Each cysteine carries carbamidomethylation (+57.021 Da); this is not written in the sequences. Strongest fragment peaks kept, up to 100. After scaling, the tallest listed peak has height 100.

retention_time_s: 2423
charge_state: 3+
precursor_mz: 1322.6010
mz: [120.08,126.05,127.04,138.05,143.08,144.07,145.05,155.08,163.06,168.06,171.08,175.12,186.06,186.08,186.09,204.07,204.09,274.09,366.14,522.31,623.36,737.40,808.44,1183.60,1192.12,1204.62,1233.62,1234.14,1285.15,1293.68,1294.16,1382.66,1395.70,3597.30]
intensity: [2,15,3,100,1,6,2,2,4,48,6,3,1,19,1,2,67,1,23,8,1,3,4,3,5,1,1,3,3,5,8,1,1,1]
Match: unidentified

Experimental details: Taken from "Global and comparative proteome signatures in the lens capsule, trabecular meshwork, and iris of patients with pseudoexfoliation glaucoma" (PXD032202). organism=Homo sapiens. The sample: clinical group: pseudoexfoliation glaucoma. Peptides were produced with trypsin as the protease. Fragmentation by HCD; spectra measured on Q Exactive.